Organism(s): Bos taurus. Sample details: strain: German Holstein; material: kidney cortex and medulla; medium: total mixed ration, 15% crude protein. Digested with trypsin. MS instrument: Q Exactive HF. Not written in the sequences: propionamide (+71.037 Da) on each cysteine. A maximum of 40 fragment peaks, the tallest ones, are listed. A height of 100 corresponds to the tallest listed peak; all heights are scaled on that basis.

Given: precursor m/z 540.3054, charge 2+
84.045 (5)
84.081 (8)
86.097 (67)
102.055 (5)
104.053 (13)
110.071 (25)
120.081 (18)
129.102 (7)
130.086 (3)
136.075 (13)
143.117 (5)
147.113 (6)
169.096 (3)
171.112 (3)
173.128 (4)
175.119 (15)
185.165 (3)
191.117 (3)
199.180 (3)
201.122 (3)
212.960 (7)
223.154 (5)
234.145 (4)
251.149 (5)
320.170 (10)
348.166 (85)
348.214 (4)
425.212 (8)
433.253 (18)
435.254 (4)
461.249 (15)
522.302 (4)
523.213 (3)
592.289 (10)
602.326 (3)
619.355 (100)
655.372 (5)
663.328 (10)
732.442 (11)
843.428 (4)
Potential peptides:
1. [Gln->pyro-Glu]-QVHLPALYR	0.99
Formula: C51H78N14O12 | Mass error: +3.6 ppm | Bonds covered: 5 of 8 | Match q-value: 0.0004
Ion assignments:
84.045	a1
86.097	Imm-L/I
110.071	Imm-H
136.075	Imm-Y
169.096	int(PA)
175.119	y1
223.154	int(HL-CO)
251.149	int(HL)
320.170	a3
348.166	b3
433.253	y3-H2O
435.254	y7^2+
461.249	b4
522.302	y4
602.326	y5-NH3
619.355	y5
732.442	y6